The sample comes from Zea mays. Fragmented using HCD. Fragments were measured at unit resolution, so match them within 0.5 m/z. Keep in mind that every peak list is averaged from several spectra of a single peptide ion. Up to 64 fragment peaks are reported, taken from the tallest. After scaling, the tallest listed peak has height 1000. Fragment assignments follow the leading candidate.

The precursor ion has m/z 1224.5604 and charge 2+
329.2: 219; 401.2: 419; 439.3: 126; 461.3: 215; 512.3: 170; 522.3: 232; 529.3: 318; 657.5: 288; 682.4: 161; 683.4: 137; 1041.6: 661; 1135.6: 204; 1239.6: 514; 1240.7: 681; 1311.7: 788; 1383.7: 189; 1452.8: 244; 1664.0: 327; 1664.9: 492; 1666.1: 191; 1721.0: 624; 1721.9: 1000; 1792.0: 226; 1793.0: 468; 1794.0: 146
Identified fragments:
m/z 461.3: y4
m/z 1239.6: y12
m/z 1452.8: y15 +AAA
m/z 1664.0: y17 +PN
m/z 1721.0: y18 +G
m/z 1792.0: y19 +A
m/z 401.2: b4
m/z 529.3: b5 +Q
m/z 657.5: b6 +Q
m/z 682.4: y14-H2O(2+)
m/z 512.3: b5-NH3
Best match: AEEAQQAGPNAAAAQSNGTGYQASR (probable, 90%)
Mods: none
Chemical formula: C98H154N34O40
Calculated mass: 2447.1062 Da
Backbone bonds with an ion: 8 of 24